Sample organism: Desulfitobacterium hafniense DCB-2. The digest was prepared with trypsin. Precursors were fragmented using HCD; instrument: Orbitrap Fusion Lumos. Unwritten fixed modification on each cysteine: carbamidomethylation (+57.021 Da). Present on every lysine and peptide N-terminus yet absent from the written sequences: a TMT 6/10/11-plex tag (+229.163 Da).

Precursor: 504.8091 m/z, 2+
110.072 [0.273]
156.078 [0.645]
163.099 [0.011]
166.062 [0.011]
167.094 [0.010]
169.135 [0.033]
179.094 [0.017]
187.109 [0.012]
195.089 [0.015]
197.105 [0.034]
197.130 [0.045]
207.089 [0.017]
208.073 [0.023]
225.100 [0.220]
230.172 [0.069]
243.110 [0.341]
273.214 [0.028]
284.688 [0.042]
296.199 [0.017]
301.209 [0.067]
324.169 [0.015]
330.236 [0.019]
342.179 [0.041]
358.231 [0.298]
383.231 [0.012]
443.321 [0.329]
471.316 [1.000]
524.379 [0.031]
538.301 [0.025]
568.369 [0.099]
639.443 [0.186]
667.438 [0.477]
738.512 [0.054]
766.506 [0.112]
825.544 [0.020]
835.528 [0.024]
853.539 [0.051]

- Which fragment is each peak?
  - 156.078: y1 +H
- 243.110: y2 +S
- 342.179: y3 +V
- 538.301: y5 +PV
- 301.209: b1 +A
- 358.231: b2 +G
- 471.316: b3 +I
- 568.369: b4 +P
- 667.438: b5 +V
- 766.506: b6 +V
- 853.539: b7 +S
- 225.100: y2-H2O
- 324.169: y3-H2O
- 835.528: b7-H2O
- 273.214: a1
- 330.236: a2
- 443.321: a3
- 639.443: a5
- 738.512: a6
- 825.544: a7
- 169.135: internal PV-CO
- 187.109: internal VS
- 197.130: internal PV
- 296.199: internal PVV
- 383.231: internal PVVS
- 110.072: imm(H)
- 230.172: cleaved tag

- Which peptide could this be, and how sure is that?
  AGIPVVSH (99%)

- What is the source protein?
  3-methyl-2-oxobutanoate hydroxymethyltransferase (panB, B8G1S3), residues 129 to 136.

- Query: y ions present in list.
  y1, y2, y3 and y5.